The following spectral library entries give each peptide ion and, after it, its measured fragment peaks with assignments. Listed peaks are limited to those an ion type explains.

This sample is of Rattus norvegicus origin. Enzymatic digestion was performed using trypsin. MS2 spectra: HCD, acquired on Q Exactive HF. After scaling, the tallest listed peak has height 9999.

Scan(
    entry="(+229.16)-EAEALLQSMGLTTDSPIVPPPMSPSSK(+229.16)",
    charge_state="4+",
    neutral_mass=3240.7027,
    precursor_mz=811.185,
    data=[(101.072, 395, "imm. Q"), (104.054, 668, "imm. M"), (183.149, 933, "internal PI-CO"), (185.093, 527, "internal SP"), (195.114, 534, "internal PP"), (211.145, 1060, "internal PI"), (230.171, 471, "whole tag"), (242.151, 452, "internal LQ"), (276.103, 365, "internal SMG"), (298.178, 418, "internal SPI"), (310.214, 453, "internal PIV"), (324.202, 402, "y4 2+"), (367.716, 341, "y5 2+"), (376.276, 1123, "y1"), (405.164, 382, "internal TTDS"), (423.206, 449, "internal PPPM"), (463.310, 365, "y2"), (481.763, 780, "y7 2+"), (510.239, 687, "internal PPPMS"), (530.289, 4094, "y8 2+"), (550.340, 539, "y3"), (559.295, 423, "b3"), (578.816, 9999, "y9 2+"), (630.332, 2529, "b4"), (647.395, 2605, "y4"), (734.426, 1079, "y5"), (743.415, 4213, "b5"), (828.500, 1485, "a6"), (856.499, 2780, "b6"), (865.462, 381, "y6"), (962.521, 2175, "y7"), (984.560, 1925, "b7"), (1053.574, 576, "b8-H2O"), (1059.571, 1830, "y8"), (1071.593, 965, "b8"), (1156.626, 4702, "y9"), (1184.626, 503, "b9-H2O"), (1202.628, 465, "b9"), (1259.652, 793, "b10"), (1372.724, 686, "b11")]
)
Probability correct: 99%

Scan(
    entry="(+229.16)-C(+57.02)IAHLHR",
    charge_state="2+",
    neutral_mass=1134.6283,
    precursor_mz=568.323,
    data=[(110.072, 2934, "imm. H"), (112.087, 1122, "imm. R-NH3"), (158.094, 942, "y1-NH3"), (175.119, 9999, "y1"), (230.171, 5917, "whole tag"), (390.200, 836, "b1"), (503.287, 671, "b2"), (574.324, 879, "b3"), (711.384, 2234, "b4"), (824.464, 2390, "b5")]
)
Probability correct: 95%

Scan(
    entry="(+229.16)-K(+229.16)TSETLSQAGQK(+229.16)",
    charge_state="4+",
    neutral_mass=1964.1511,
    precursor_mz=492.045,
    data=[(101.071, 2325, "imm. Q"), (158.093, 511, "internal GQ-CO"), (173.128, 933, "internal LS-CO"), (186.087, 441, "internal GQ"), (201.124, 809, "internal LS"), (216.099, 637, "internal SQ"), (230.171, 2292, "whole tag"), (244.157, 944, "y2-NH3 2+"), (272.668, 487, "y3-NH3 2+"), (376.276, 9999, "y1"), (452.781, 2010, "b4 2+"), (487.312, 1024, "y2-NH3"), (494.298, 1484, "b5-H2O 2+"), (503.303, 6837, "b5 2+"), (504.334, 2218, "y2"), (544.330, 975, "y3-NH3"), (559.846, 3940, "b6 2+"), (561.356, 4782, "y3"), (594.357, 3483, "b7-H2O 2+"), (603.363, 2764, "b7 2+"), (632.394, 2246, "y4"), (658.388, 1194, "b8-H2O 2+"), (667.392, 1872, "b8 2+")]
)
Probability correct: 99%